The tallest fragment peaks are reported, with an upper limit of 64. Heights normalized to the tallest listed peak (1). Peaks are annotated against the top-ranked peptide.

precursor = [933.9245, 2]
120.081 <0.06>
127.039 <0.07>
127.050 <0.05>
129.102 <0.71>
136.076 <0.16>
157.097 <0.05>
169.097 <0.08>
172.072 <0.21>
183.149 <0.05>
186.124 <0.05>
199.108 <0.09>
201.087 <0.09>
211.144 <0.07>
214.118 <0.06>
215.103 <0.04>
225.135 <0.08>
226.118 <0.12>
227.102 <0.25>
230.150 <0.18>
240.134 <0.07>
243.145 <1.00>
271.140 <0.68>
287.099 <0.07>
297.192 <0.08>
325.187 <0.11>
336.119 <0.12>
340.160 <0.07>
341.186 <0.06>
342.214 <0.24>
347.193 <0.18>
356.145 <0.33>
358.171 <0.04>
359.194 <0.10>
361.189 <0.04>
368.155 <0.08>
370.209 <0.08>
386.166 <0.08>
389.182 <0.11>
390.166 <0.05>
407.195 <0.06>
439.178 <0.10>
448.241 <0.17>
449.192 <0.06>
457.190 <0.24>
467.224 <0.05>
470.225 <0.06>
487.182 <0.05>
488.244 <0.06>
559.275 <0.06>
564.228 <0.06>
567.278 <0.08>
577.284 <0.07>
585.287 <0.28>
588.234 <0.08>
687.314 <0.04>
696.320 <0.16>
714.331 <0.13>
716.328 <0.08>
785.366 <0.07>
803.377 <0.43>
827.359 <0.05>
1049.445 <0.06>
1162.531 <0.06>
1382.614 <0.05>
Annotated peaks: immonium Y = 136.076 | b3 = 172.072 | y2-H2O = 201.087 | internal-GGV = 214.118 | a4 = 243.145 | b4 = 271.140 | internal-DGY = 336.119 | a5 = 342.214 | y3 = 347.193 | internal-PEE = 356.145 | internal-ETK = 359.194 | b5 = 370.209 | y4 = 448.241 | internal-PEET = 457.190 | b6-H2O = 467.224 | internal-MPEE = 487.182 | y5-H2O = 559.275 | y5 = 577.284 | internal-PEETK = 585.287 | b8-H2O = 687.314 | internal-PEETKE = 714.331 | y7-H2O = 785.366 | y7 = 803.377 | y9 = 1049.445 | y10 = 1162.531 | y12 = 1382.614
Rank 1: GGGVVDGYLDMPEETKEA
How sure: very strong, 99%
Formula: C79H123N19O31S
Mass error: -0.5 ppm
Intensity explained: 58%
Backbone bonds with an ion: 10 of 17
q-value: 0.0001
Peptide ends: one end was not made by the enzyme
Residues the ladder does not order: G7-Y8, D10-M11, P12-E13, K16-A18

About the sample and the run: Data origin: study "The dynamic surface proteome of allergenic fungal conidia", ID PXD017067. The sample: organism: Alternaria alternata; material: resting conidia. Digested with trypsin. The spectra were recorded on Q Exactive.